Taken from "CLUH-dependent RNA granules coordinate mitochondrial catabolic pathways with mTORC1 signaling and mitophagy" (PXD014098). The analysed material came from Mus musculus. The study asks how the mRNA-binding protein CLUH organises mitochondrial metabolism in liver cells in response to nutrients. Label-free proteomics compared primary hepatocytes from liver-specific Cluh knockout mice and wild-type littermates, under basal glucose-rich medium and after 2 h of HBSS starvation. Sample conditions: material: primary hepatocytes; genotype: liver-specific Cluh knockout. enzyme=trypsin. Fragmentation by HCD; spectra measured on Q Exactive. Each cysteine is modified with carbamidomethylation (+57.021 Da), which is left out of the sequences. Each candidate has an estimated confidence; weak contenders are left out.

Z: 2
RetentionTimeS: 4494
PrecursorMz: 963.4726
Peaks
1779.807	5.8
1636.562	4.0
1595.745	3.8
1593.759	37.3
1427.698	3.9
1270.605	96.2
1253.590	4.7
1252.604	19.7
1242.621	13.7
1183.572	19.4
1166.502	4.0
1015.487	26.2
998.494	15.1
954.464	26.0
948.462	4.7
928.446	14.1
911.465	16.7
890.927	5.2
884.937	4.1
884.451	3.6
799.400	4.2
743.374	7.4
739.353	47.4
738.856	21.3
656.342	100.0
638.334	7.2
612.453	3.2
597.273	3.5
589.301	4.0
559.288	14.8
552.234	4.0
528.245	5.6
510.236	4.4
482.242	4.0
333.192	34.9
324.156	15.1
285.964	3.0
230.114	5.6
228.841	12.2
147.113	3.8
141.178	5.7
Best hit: SAGLREGQESPASPPEWK (confident)
Modifications: none | Calculated mass: 1924.9279 Da | Precursor mass error: +1.4 ppm | Explained intensity: 75% | Source protein: Dimethylglycine dehydrogenase, mitochondrial (Dmgdh, Q9DBT9) | Location: 23-40
Ions assigned: 147.113 y1; 324.156 internal-PPE; 333.192 y2; 510.236 internal-PPEW; 559.288 y4; 638.334 y5-H2O; 656.342 y5; 743.374 y6; 799.400 b8; 884.451 y16(2+); 911.465 y8; 928.446 b9; 954.464 p-H2O(2+); 998.494 y9; 1015.487 b10; 1183.572 b12; 1252.604 b13-H2O; 1253.590 b13-NH3; 1270.605 b13; 1593.759 b16; 1779.807 b17